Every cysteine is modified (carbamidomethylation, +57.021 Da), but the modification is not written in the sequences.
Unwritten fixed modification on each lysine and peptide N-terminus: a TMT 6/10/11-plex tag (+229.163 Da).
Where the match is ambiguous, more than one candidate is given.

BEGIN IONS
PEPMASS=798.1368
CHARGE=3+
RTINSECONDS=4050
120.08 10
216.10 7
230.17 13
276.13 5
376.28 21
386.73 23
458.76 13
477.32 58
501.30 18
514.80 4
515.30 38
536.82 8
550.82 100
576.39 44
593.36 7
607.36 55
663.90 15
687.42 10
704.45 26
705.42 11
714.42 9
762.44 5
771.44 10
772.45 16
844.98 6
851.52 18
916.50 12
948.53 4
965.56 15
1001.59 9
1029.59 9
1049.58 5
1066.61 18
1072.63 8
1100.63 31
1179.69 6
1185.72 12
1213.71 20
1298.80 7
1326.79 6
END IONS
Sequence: RTAVDSGIALLTNFQVTK
Estimated confidence: very high, 99%
Next best: n/a
Modifications: only the fixed ones
Chemical formula: C101[13C]8H184N26[15N]2O31
Calculated mass: 2391.3891 Da
Cleavages seen: 12 of 17
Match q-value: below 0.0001
Protein match: Carbamoyl-phosphate synthase [ammonia], mitochondrial (Cps1, Q8C196)
Identified fragments: F immonium (120.08) | int TN (216.10) | tag ion (230.17) | int FQ (276.13) | y(1) (376.28) | b(5)²⁺ (386.73) | b(7)²⁺ (458.76) | y(2) (477.32) | b(8)²⁺ (515.30) | b(9)²⁺ (550.82) | y(3) (576.39) | b(10)²⁺ (607.36) | b(11)²⁺ (663.90) | y(4)-NH3 (687.42) | y(4) (704.45) | b(12)-H2O²⁺ (705.42) | b(12)²⁺ (714.42) | b(13)-H2O²⁺ (762.44) | b(13)²⁺ (771.44) | b(5) (772.45) | b(14)²⁺ (844.98) | y(5) (851.52) | b(7) (916.50) | y(6)-NH3 (948.53) | y(6) (965.56) | a(8) (1001.59) | b(8) (1029.59) | y(7)-NH3 (1049.58) | y(7) (1066.61) | a(9) (1072.63) | b(9) (1100.63) | y(8) (1179.69) | a(10) (1185.72) | b(10) (1213.71) | a(11) (1298.80) | b(11) (1326.79)

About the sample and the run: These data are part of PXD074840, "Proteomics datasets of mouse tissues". Origin (species): Mus musculus. Sample details: strain: C57BL/6N; sex: male and female mixed in TMT set. Digestion protease: trypsin. Fragmentation was carried out by HCD, with Orbitrap Exploris 240 as the instrument.